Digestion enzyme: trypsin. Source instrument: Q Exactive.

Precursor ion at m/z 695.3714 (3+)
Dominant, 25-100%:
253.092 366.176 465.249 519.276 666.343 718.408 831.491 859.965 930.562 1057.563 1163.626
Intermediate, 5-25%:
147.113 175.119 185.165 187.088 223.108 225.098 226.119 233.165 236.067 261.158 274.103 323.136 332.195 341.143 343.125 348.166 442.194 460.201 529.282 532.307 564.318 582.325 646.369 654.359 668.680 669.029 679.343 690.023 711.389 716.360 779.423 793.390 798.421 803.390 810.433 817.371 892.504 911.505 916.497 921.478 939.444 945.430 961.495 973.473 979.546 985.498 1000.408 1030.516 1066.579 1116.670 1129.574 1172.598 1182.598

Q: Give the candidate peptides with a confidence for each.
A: DHLVVDNKPSSLLFPSSTK - 99%

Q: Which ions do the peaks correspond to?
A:
m/z 147.113: y1
m/z 225.098: a2
m/z 233.165: internal-LF-CO
m/z 253.092: b2
m/z 261.158: internal-LF
m/z 348.166: b3-H2O
m/z 366.176: b3
m/z 465.249: b4
m/z 519.276: y5
m/z 564.318: b5
m/z 582.325: y11(2+)
m/z 646.369: y12(2+)
m/z 666.343: y6
m/z 679.343: b6
m/z 779.423: y7
m/z 793.390: b7
m/z 810.433: y15(2+)
m/z 859.965: y16(2+)
m/z 892.504: y8
m/z 916.497: y17(2+)
m/z 921.478: b8
m/z 979.546: y9
m/z 1066.579: y10
m/z 1163.626: y11